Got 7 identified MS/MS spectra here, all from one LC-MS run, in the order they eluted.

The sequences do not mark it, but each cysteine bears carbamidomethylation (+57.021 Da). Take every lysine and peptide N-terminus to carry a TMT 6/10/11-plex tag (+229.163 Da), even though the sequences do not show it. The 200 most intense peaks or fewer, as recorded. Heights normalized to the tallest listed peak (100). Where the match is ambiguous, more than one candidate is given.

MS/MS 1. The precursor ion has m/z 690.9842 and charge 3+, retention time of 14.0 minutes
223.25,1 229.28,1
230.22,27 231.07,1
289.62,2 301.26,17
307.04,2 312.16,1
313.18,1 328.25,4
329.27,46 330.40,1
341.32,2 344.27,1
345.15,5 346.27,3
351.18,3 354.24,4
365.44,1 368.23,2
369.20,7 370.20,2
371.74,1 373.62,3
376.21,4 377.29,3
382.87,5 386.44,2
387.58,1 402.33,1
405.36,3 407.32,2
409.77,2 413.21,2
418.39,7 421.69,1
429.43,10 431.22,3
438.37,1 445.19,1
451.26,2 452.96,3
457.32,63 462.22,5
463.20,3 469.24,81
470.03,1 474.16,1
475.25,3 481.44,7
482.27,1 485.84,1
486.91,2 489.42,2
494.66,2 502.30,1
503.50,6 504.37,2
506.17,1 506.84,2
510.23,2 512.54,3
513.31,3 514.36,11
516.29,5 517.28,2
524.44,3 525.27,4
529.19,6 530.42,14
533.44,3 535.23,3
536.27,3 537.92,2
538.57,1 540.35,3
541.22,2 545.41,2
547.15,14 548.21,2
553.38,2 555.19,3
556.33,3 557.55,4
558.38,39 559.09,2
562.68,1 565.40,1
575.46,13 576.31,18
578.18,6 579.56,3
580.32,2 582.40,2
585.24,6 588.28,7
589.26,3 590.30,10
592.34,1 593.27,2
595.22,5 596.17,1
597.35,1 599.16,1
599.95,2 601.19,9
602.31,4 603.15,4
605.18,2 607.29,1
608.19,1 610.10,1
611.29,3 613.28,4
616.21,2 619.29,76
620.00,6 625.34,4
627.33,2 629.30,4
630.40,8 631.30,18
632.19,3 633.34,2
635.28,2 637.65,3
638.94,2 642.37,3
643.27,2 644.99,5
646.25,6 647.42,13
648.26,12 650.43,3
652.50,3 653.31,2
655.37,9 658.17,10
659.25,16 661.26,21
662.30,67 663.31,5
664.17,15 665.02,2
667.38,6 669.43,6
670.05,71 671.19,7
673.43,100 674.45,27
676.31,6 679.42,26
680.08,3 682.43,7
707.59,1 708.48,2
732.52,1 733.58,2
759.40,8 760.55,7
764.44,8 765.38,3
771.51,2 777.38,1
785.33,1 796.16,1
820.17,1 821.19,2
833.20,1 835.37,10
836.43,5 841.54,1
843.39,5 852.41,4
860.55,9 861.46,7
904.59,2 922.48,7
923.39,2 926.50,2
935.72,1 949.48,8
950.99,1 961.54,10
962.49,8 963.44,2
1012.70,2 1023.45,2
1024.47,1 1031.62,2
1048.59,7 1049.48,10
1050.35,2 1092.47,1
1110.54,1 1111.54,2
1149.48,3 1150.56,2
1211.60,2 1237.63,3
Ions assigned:
369.20,y3 +GHR
516.29,y4 +F
630.40,y5 +N
759.40,y6 +E
860.55,y7 +T
961.54,y8 +T
1048.59,y9 +S
1149.48,y10 +T
575.46,y10 2+
431.22,b2 +NS
578.18,b3 +M(ox)
764.44,b5 +EG
835.37,b6 +A
922.48,b7 +S
679.42,a4
370.20,y3 13C
517.28,y4 13C
765.38,b5 13C
836.43,b6 13C
923.39,b7 13C
1150.56,y10 13C
Proposed peptide: NSM(ox)EGASTSTTENFGHR (99%)
PTMs: oxidation on M3
Cleavages seen: 12 of 16

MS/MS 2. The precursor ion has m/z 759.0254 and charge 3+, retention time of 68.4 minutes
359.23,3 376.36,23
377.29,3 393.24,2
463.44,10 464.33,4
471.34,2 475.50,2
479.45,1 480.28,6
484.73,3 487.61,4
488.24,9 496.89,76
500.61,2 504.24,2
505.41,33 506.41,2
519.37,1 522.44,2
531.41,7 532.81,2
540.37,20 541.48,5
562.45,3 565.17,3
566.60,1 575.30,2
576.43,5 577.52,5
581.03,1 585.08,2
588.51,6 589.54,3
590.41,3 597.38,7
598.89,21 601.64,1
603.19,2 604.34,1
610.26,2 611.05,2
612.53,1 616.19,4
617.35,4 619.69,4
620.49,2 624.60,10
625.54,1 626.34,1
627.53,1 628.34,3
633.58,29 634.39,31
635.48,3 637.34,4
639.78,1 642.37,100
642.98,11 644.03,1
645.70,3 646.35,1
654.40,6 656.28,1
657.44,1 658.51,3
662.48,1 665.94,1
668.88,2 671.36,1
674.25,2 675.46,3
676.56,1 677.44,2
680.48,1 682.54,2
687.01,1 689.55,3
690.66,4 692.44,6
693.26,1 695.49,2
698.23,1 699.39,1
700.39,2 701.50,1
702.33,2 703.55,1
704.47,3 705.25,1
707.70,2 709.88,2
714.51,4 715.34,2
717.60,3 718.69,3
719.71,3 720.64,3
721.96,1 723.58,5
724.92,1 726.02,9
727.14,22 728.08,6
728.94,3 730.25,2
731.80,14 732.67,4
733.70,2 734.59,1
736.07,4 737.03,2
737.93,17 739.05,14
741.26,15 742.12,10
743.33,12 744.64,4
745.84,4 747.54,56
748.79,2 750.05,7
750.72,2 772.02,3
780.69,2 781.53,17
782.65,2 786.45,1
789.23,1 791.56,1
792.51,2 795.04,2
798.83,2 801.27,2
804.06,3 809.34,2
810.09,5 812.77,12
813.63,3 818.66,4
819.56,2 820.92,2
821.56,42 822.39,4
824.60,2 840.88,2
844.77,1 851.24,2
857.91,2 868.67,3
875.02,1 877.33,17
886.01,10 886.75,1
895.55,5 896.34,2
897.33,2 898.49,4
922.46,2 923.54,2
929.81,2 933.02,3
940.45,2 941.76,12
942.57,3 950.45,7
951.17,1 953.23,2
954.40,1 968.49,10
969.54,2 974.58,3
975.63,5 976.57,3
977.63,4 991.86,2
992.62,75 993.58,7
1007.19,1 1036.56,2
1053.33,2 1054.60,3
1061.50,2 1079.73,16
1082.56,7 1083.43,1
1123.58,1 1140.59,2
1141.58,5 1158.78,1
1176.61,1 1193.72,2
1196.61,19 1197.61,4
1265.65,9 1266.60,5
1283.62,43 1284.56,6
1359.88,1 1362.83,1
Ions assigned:
376.36,y1 +K
505.41,y2 +E
634.39,y3 +E
781.53,y4 +F
895.55,y5 +N
992.62,y6 +P
496.89,y6 2+
1079.73,y7 +S
540.37,y7 2+
1193.72,y8 +N
597.38,y8 2+
654.40,y9 2+ +N
898.49,y13 2+
393.24,b1 +Y
480.28,b2 +S
692.44,b4 +PD
968.49,b6 +EM(ox)
1082.56,b7 +N
1196.61,b8 +N
598.89,b8 2+
1283.62,b9 +S
642.37,b9 2+
886.01,b13 2+
974.58,y6-H2O
1265.65,b9-H2O
633.58,b9-H2O 2+
821.56,b12 2+ or b5
941.76,b14-H2O 2+ or y14 2+
377.29,y1 13C
506.41,y2 13C
635.48,y3 13C
693.26,b4 13C
782.65,y4 13C
969.54,b6 13C
993.58,y6 13C
1083.43,b7 13C
1197.61,b8 13C
1284.56,b9 13C
Proposed peptide: YSPDEM(ox)NNSPNFEEK (99%)
PTMs: oxidation on M6
Cleavages seen: 12 of 14

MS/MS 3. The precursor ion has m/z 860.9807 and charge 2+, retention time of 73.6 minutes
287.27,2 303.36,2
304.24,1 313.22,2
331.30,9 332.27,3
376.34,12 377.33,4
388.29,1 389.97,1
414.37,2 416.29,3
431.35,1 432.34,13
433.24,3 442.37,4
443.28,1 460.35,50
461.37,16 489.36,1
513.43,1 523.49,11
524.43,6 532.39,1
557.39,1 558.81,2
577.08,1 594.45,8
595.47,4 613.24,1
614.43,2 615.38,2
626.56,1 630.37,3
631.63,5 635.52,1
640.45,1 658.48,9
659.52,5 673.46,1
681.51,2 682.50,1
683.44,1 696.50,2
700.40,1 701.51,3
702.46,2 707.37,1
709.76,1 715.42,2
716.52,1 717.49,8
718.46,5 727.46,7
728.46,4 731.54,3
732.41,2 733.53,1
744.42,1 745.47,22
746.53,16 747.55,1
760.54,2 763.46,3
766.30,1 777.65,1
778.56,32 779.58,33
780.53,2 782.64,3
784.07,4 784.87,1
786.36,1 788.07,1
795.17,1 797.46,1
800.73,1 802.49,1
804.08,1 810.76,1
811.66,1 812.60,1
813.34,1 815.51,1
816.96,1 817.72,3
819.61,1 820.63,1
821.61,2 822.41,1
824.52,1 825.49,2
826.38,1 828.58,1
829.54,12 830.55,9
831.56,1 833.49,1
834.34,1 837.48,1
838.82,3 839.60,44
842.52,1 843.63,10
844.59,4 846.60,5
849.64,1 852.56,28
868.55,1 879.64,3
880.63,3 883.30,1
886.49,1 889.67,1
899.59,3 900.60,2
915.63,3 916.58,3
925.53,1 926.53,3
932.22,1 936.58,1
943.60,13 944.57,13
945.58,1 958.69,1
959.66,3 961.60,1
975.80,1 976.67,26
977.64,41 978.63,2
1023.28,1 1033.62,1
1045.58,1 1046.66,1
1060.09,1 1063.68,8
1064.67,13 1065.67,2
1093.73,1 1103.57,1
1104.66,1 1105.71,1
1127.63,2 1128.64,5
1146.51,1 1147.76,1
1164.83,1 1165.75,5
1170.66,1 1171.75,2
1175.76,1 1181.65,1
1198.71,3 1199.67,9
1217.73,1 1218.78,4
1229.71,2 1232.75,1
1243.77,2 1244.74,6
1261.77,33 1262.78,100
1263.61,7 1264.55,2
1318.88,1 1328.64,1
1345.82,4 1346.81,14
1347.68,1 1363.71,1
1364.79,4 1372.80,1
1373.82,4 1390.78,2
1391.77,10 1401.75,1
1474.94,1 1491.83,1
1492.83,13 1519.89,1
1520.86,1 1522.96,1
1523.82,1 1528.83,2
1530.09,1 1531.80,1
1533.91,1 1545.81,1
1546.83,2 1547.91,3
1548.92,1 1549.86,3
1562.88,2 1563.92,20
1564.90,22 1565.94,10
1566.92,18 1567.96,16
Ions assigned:
376.34,y1 +K
523.49,y2 +F
594.45,y3 +A
681.51,y4 +S
778.56,y5 +P
879.64,y6 +T
976.67,y7 +P
1063.68,y8 +S
1261.77,y10 +PT
631.63,y10 2+
331.30,b1 +T
460.35,b2 +E
658.48,b4 +PT
745.47,b5 +S
943.60,b7 +PT
1127.63,b9 +PS
1198.71,b10 +A
1345.82,b11 +F
959.66,y7-NH3
1244.74,y10-NH3
1373.82,y11-NH3
442.37,b2-H2O
727.46,b5-H2O
303.36,a1
432.34,a2
630.37,a4
717.49,a5
915.63,a7
377.33,y1 13C
443.28,b2-H2O 13C
461.37,b2 13C
595.47,y3 13C
682.50,y4 13C
Proposed peptide: TEPTSPTPSAFK (99%)
PTMs: only the fixed ones
Cleavages seen: 10 of 11

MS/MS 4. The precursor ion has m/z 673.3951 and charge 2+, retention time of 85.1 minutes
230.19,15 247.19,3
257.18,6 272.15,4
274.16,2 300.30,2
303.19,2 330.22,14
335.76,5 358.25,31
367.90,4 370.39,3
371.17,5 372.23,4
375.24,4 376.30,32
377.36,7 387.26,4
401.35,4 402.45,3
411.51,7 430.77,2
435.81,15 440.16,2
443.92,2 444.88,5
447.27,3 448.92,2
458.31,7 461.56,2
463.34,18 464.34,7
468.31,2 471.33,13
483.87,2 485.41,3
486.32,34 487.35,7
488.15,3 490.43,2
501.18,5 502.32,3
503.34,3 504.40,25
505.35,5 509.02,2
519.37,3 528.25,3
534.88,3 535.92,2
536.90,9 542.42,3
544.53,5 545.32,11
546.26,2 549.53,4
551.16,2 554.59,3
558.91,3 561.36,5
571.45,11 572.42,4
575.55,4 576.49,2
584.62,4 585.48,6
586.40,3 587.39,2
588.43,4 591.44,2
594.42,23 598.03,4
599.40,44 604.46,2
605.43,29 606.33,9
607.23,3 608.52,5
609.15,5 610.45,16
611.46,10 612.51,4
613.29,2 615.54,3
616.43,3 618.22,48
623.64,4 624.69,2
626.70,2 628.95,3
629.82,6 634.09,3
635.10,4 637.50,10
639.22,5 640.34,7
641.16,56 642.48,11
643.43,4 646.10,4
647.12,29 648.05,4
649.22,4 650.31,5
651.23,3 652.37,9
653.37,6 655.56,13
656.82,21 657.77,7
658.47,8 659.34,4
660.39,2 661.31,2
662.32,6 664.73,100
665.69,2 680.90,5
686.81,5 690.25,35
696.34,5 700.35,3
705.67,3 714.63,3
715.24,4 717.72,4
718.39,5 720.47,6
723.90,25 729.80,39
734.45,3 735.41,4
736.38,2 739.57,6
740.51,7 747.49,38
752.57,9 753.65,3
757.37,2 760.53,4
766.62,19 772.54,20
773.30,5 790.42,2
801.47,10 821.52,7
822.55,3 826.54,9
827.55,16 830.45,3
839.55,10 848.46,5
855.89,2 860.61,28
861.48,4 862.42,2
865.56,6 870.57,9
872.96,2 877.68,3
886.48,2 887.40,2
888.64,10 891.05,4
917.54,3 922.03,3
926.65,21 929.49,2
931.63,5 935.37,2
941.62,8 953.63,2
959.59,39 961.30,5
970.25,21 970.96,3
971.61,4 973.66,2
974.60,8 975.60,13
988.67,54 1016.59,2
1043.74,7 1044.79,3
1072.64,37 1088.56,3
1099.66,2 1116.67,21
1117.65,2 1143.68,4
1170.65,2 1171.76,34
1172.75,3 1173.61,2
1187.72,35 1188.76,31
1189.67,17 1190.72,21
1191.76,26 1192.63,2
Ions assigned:
274.16,y2 +VR
387.26,y3 +I
545.32,y5 +SA
747.49,y7 +AM
860.61,y8 +I
988.67,y9 +Q
358.25,b1 +Q
486.32,b2 +Q
599.40,b3 +I
801.47,b5 +AM
888.64,b6 +S
959.59,b7 +A
1072.64,b8 +I
1171.76,b9 +V
658.47,y6-H2O
468.31,b2-H2O
652.37,b4-H2O
870.57,b6-H2O
941.62,b7-H2O
330.22,a1
571.45,a3
642.48,a4
664.73,prec-H2O 2+
487.35,b2 13C
546.26,y5 13C
861.48,y8 13C
1172.75,b9 13C
Proposed peptide: QQIAMSAIVR (99%)
PTMs: only the fixed ones
Cleavages seen: 8 of 9

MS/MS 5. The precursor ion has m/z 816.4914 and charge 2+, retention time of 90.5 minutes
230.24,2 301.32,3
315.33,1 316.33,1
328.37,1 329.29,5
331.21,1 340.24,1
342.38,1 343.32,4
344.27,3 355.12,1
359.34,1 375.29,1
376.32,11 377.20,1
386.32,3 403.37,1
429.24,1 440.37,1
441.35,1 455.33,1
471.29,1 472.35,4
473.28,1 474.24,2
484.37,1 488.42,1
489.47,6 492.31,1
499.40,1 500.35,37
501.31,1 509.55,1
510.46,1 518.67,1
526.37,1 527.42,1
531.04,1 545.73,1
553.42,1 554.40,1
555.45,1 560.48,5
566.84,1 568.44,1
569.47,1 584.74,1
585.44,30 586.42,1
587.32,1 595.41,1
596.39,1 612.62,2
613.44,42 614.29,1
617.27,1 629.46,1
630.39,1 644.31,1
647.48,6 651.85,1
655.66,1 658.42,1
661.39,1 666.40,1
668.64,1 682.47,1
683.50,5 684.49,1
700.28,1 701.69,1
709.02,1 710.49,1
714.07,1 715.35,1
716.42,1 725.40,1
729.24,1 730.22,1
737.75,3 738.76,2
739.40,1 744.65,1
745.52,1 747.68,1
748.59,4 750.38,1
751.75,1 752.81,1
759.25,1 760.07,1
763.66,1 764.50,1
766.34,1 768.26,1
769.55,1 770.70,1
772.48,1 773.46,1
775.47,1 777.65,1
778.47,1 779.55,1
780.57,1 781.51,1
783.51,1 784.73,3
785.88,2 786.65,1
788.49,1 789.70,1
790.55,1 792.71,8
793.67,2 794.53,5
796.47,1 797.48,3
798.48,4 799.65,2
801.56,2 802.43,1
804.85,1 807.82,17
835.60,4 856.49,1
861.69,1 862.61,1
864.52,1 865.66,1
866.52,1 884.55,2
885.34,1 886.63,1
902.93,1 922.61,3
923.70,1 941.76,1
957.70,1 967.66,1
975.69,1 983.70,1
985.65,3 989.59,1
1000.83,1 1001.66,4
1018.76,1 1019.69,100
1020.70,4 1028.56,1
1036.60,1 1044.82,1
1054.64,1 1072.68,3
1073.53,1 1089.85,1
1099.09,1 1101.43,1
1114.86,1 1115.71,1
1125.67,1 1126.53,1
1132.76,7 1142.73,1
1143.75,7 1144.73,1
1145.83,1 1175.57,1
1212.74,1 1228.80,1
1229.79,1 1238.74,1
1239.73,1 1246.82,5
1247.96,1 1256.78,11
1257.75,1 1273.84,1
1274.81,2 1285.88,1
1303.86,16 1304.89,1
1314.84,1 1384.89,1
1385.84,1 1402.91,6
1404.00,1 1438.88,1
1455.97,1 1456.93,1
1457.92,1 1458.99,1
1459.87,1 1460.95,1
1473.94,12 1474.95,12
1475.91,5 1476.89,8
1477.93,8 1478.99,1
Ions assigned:
376.32,y1 +K
489.47,y2 +L
560.48,y3 +A
647.48,y4 +S
748.59,y5 +T
835.60,y6 +S
922.61,y7 +S
1019.69,y8 +P
1132.76,y9 +I
1246.82,y10 +N
1303.86,y11 +G
329.29,b1 +V
386.32,b2 +G
500.35,b3 +N
613.44,b4 +I
797.48,b6 +PS
884.55,b7 +S
985.65,b8 +T
1072.68,b9 +S
1143.75,b10 +A
1256.78,b11 +L
1001.66,y8-H2O
301.32,a1
585.44,a4
807.82,prec-H2O 2+
377.20,y1 13C
501.31,b3 13C
614.29,b4 13C
923.70,y7 13C
1020.70,y8 13C
1073.53,b9 13C
1144.73,b10 13C
1247.96,y10 13C
1257.75,b11 13C
1304.89,y11 13C
Proposed peptide: VGNIPSSTSALK (99%)
PTMs: only the fixed ones
Cleavages seen: 11 of 11

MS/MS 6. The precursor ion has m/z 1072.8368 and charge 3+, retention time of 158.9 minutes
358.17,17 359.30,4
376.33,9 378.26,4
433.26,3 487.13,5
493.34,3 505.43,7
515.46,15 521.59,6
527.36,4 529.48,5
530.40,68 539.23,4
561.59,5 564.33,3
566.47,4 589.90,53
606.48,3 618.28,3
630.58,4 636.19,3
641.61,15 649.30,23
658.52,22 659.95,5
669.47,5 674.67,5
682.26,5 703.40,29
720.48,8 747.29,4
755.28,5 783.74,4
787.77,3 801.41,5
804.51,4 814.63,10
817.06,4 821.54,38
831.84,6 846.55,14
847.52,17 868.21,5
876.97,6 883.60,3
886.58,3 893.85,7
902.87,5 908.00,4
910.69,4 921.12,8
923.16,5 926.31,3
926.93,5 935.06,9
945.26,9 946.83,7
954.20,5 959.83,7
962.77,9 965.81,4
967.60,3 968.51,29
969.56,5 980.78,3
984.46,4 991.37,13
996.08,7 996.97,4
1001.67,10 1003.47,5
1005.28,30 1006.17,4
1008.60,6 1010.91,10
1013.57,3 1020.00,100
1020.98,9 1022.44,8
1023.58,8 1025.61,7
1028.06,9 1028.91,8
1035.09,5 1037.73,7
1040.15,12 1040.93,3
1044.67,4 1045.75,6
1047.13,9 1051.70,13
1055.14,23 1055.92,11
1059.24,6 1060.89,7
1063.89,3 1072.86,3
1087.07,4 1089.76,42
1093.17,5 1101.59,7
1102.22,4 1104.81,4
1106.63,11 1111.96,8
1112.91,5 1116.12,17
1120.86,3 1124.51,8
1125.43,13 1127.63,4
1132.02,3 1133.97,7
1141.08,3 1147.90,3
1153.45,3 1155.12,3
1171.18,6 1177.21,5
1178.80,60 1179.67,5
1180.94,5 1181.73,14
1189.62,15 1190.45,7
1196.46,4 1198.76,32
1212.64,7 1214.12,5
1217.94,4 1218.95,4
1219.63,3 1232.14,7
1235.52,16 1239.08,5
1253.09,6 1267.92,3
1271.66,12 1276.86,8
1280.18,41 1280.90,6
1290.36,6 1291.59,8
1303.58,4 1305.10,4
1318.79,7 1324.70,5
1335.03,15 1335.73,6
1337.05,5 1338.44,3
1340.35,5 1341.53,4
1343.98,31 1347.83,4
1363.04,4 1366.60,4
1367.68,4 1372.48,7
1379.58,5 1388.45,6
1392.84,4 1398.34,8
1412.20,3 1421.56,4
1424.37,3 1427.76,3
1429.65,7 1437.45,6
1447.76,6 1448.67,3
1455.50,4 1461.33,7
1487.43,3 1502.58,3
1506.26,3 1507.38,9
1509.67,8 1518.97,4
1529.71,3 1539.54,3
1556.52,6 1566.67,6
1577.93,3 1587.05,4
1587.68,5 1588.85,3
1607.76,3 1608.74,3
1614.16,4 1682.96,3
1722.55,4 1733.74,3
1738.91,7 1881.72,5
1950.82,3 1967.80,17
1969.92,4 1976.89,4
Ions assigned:
376.33,y1 +K
433.26,y2 +G
530.40,y3 +P
658.52,y4 +Q
821.54,y5 +Y
968.51,y6 +F
1178.80,y8 +PL
589.90,y8 2+
991.37,y16 2+
1106.63,y18 2+ +DD
515.46,b3 +SVV
1235.52,b9
1566.67,b12 +TDD
1967.80,b16
1020.00,b17 2+ +A
1125.43,b19 2+ +PL
1198.76,b20 2+ +F
1280.18,b21 2+ +Y
1343.98,b22 2+ +Q
358.17,y1-H2O
1040.15,y17-H2O 2+
1010.91,b17-H2O 2+
1116.12,b19-H2O 2+
1189.62,b20-H2O 2+
1335.03,b22-H2O 2+
969.56,y6 13C
1179.67,y8 13C
Proposed peptide: SVVDM(ox)DLDDTDDGDDNAPLFYQPGK (99%)
PTMs: oxidation on M5
Cleavages seen: 12 of 24

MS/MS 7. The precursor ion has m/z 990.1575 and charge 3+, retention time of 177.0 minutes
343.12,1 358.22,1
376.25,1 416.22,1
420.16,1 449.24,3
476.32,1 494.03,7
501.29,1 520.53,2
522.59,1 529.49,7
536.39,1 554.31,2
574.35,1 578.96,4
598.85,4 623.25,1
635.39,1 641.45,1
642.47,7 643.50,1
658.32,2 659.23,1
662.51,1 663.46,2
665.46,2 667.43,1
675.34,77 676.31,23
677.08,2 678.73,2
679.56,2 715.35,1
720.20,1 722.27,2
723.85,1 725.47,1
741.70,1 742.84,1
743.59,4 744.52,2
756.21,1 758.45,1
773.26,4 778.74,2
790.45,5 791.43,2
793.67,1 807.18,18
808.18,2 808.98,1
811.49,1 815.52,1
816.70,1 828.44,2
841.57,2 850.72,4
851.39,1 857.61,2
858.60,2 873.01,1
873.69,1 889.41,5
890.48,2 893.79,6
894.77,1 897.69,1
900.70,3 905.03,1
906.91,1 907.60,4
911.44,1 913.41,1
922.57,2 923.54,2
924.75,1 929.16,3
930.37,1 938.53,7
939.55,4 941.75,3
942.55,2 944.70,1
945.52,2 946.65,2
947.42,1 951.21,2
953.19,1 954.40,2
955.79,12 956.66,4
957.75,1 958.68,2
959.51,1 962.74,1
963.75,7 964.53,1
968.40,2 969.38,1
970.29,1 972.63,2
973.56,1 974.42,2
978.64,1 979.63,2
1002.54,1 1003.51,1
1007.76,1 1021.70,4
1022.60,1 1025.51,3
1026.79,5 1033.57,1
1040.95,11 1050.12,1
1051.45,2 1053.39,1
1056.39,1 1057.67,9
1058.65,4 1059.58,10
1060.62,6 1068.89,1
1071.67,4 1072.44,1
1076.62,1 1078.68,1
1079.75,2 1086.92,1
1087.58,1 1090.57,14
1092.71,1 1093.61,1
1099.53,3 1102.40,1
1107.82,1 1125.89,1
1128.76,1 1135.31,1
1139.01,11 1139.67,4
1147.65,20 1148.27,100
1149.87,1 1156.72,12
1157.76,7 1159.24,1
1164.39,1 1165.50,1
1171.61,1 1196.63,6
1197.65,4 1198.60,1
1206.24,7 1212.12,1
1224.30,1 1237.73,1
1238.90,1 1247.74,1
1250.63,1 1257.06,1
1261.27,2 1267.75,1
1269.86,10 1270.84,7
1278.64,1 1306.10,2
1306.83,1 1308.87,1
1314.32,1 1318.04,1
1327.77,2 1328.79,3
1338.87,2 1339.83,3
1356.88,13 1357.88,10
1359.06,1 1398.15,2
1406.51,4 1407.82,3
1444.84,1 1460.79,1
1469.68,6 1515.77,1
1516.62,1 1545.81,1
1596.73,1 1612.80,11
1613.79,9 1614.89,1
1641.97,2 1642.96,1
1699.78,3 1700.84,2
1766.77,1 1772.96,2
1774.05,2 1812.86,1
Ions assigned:
449.24,y3 +NCR
675.34,y5 +PE
790.45,y6 +D
889.41,y7 +V
1059.58,y9 +GI
1196.63,y10 +H
598.85,y10 2+
1327.77,y11 +M
1612.80,y14 +PGM
807.18,y14 2+
1699.78,y15 +S
529.49,b3 +EGL
642.47,b4 +L
743.59,b5 +T
857.61,b6 +N
1057.67,b8 +EA
1156.72,b9 +V
1269.86,b10 +L
1356.88,b11 +S
1641.97,b14 +PGM
1772.96,b15 +M
955.79,b16 2+ +H
1040.95,b18 2+ +GI
1090.57,b19 2+ +V
1147.65,b20 2+ +D
658.32,y5-NH3
1139.67,b9-NH3
1338.87,b11-H2O
1339.83,b11-NH3
1139.01,b20-H2O 2+ or b20-NH3 2+
643.50,b4 13C
659.23,y5-NH3 13C
676.31,y5 13C
744.52,b5 13C
791.43,y6 13C
890.48,y7 13C
1058.65,b8 13C
1060.62,y9 13C
1157.76,b9 13C
1197.65,y10 13C
1270.84,b10 13C
1357.88,b11 13C
1613.79,y14 13C
1642.96,b14 13C
1700.84,y15 13C
1774.05,b15 13C
Proposed peptide: EGLLTNEAVLSPGMMHGIVDPENCR (99%)
PTMs: only the fixed ones
Cleavages seen: 15 of 24

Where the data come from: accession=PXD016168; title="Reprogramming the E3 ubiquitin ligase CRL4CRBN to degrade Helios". In terms of species, the sample is from Homo sapiens. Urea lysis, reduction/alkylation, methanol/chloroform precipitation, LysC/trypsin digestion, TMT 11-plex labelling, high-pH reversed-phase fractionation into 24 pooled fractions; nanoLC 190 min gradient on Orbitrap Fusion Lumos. Experimental condition: run type: fraction series; strain: Jurkat; material: cells; health: T-cell acute lymphoblastic leukemia cell line; time: 4 hours; tmt channels: vehicle (DMSO) x3, ALV1 1 µM, ALV2 1 µM; fraction: 20. The enzyme used for digestion was trypsin. Mass spectrometer Orbitrap Fusion Lumos, fragmentation CID. The fragment scans are low resolution (about ±0.5 m/z).